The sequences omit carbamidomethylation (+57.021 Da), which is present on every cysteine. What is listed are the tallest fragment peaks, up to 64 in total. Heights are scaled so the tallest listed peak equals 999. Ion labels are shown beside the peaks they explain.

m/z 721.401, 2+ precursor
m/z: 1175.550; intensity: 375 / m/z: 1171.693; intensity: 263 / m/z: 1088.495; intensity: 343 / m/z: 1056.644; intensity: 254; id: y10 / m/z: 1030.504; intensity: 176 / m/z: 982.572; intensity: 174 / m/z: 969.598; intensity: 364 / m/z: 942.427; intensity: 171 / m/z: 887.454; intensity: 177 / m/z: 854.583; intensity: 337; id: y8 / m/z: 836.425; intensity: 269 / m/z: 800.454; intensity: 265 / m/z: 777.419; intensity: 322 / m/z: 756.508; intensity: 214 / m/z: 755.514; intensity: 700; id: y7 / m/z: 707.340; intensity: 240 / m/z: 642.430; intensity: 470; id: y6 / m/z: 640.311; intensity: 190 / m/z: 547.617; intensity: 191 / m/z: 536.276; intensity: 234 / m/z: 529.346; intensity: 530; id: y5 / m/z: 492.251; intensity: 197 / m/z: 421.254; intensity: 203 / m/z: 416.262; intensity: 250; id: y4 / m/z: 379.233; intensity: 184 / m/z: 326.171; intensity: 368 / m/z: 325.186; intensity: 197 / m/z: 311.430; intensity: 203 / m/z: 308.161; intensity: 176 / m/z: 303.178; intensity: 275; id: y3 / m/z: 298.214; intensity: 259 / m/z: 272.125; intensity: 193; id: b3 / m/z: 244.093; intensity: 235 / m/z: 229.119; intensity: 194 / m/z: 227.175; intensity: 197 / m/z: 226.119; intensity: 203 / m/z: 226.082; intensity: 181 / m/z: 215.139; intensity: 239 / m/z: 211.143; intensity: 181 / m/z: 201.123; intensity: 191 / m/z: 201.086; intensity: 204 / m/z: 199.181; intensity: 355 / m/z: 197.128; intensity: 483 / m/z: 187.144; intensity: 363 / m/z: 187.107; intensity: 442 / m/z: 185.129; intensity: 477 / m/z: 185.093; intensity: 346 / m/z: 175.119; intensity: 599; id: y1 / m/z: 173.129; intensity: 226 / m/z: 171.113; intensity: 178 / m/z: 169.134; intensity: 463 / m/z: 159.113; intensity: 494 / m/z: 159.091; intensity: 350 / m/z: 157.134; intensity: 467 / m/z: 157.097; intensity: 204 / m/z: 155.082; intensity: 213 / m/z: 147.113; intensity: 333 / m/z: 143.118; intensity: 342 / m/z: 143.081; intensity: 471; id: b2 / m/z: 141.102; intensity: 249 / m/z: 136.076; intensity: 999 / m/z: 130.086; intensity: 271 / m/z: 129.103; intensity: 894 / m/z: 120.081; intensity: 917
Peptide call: AAENSDVLILIGAR
Posterior probability: 99%
Also possible: none found
Modifications: none
Chemical formula: C62H108N18O21
Calculated mass: 1440.7936 Da
Bond coverage: 10 of 13
Precursor neutral mass: 1440.787 Da

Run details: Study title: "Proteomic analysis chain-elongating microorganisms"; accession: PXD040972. Sample details: organism: Clostridium kluyveri-dominated enrichment culture; material: cell pellet; medium: mineral medium. Protein cleavage by trypsin. The spectra come from Q Exactive, and fragmentation was by HCD.